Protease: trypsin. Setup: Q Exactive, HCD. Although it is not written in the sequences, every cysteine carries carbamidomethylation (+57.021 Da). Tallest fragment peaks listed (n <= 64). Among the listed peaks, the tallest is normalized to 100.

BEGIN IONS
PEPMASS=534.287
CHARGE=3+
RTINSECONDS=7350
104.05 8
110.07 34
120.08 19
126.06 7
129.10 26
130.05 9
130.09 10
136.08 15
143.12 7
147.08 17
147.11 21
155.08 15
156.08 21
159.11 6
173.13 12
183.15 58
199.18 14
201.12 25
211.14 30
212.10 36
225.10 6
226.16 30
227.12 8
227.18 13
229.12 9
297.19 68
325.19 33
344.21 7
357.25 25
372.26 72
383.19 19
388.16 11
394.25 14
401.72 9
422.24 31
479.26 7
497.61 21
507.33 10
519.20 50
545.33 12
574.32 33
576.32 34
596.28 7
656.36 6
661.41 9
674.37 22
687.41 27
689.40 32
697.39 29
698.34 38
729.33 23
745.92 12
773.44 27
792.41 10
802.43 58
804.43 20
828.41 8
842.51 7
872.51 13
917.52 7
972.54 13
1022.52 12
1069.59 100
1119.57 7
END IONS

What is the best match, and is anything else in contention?
HSYMPIVVESTPLK (prob. 0.99)

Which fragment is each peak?
mz,ion
104.05,immonium M
110.07,immonium H
129.10,y(1)-H2O
130.09,y(1)-NH3
136.08,immonium Y
147.11,y(1)
225.10,b(2)
357.25,y(3)
388.16,b(3)
519.20,b(4)
545.33,y(5)
656.36,y(6)-H2O
674.37,y(6)
729.33,b(6)
773.44,y(7)
828.41,b(7)
872.51,y(8)

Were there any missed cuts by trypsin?
None.

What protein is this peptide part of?
Cytochrome c oxidase subunit 2 (MT-CO2, P18944, Gallus gallus), residues 203 to 216 (shared; other genes: 1).

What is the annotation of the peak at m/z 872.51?
Ion y(8) is the peak at m/z 872.51: the last 8 residues (VVESTPLK), charge 1+.

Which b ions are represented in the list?
b2, b3, b4, b6 and b7.